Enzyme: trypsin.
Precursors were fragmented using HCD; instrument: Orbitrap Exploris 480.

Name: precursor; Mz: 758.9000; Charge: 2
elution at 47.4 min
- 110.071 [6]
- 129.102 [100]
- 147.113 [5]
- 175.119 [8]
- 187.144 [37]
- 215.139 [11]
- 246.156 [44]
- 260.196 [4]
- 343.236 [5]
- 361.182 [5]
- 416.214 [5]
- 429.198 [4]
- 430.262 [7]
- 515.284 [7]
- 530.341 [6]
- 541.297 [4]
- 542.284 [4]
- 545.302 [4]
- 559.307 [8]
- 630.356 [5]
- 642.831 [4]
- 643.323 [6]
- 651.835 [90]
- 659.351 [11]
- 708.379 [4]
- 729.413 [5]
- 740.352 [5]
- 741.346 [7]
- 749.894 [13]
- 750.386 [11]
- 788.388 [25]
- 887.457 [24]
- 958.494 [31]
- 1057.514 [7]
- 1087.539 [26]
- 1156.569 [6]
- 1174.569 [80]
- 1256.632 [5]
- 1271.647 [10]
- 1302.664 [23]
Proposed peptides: {"TIKSEAVENAIDAR": "high"}
Formula: C63H109N19O24
Theoretical neutral mass: 1515.7893 Da
Stretches of unproven order: A10-I11
Identified fragments: 175.119 = y1; 246.156 = y2; 361.182 = y3; 545.302 = y5; 659.351 = y6; 788.388 = y7; 887.457 = y8; 958.494 = y9; 1087.539 = y10; 1174.569 = y11; 1302.664 = y12; 651.835 = y12++; 708.379 = y13++; 215.139 = b2; 343.236 = b3; 430.262 = b4; 559.307 = b5; 729.413 = b7; 1271.647 = b12; 642.831 = y12-H2O++; 643.323 = y12-NH3++; 541.297 = b5-H2O; 542.284 = b5-NH3; 187.144 = a2; 749.894 = parent-H2O++; 750.386 = parent-NH3++; 416.214 = KSEA internal; 429.198 = EAVE internal